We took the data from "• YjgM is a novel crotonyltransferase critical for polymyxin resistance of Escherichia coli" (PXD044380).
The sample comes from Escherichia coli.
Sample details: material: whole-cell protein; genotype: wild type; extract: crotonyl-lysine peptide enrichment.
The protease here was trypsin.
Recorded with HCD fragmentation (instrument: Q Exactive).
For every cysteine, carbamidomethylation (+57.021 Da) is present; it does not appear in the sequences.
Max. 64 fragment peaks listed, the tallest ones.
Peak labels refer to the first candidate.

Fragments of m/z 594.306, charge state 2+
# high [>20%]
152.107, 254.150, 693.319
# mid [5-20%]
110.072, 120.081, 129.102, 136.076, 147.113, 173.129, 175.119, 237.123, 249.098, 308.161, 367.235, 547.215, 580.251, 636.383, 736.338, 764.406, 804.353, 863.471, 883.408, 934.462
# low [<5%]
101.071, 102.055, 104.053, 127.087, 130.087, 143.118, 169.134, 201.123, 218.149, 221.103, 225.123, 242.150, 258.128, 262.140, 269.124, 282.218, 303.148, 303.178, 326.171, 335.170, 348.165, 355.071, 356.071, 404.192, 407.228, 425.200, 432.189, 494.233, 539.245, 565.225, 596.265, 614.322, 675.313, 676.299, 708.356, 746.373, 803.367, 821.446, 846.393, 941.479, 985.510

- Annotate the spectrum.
  101.071: Imm-Q, 129.102: y1-H2O, 130.087: y1-NH3, 136.076: Imm-Y, 147.113: y1, 237.123: b2-NH3, 254.150: b2, 262.140: y2, 269.124: internal PGN, 367.235: b3, 425.200: y3, 432.189: internal PGNY, 539.245: y4, 547.215: internal PGNYD, 596.265: y5, 675.313: y6-H2O, 676.299: y6-NH3, 693.319: y6, 803.367: y7-H2O, 804.353: y7-NH3, 934.462: y8

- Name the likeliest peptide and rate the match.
  1. GK[Crotonyl]LQPGNYDK [high, 99%]